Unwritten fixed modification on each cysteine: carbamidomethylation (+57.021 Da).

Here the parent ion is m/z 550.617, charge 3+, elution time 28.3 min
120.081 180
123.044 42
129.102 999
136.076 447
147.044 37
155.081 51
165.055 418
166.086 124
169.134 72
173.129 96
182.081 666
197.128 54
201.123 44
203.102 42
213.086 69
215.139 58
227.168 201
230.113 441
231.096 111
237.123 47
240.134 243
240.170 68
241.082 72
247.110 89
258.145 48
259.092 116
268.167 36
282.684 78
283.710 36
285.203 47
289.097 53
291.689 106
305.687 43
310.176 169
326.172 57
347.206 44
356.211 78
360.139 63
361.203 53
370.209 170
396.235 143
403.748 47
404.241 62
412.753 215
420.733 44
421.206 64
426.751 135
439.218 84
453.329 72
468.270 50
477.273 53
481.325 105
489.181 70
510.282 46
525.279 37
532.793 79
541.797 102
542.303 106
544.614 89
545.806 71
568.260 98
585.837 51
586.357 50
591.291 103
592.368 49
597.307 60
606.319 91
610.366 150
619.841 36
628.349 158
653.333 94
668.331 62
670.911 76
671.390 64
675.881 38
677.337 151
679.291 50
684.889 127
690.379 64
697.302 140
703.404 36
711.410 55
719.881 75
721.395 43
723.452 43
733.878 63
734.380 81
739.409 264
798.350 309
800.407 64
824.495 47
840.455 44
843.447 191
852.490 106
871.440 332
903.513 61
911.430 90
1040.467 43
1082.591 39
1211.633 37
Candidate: RKPVEELTEEEKY
Conf.: firm, 99%
Elemental formula: C72H116N18O26
Monoisotopic mass: 1648.8308 Da
Share of listed intensity explained: 39%
Backbone bonds with an ion: 10 of 12
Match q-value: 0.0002
Taxon: Homo sapiens
Precursor neutral mass: 1648.829 Da
Residues the ladder does not order: R1-K2, P3-V4
Fragment assignments:
imm(Y) 136.076
y1 182.081
b2 285.203
b5 2+ 305.687
y2 310.176
internal PVE 326.172
internal TEE 360.139
b6-H2O 2+ 361.203
b6 2+ 370.209
y3-H2O 421.206
b7 2+ 426.751
y3 439.218
a4 453.329
b8-H2O 2+ 468.270
b8 2+ 477.273
b4 481.325
internal TEEE 489.181
b9-H2O 2+ 532.793
b9 2+ 541.797
b9 2+ 13C 542.303
prec-H2O 3+ 544.614
y4 568.260
b10-H2O 2+ 597.307
b10 2+ 606.319
b5 610.366
y5-H2O 679.291
y5 697.302
a6 711.410
b6-H2O 721.395
b6 739.409
y6 798.350
a7 824.495
b7 852.490
y7 911.430
y8 1040.467
b9 1082.591
b10 1211.633

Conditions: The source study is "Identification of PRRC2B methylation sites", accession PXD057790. Material from Homo sapiens was analysed. Anti-HA immunoprecipitation from HEK 293T cells; S-trap digestion with chymotrypsin, reduction and alkylation, Oasis HLB cleanup; nanoAcquity nanoLC on Q Exactive Plus, DDA Top10; Proteome Discoverer search for arginine methylation. Protease: chymotrypsin. The experiment used HCD for fragmentation.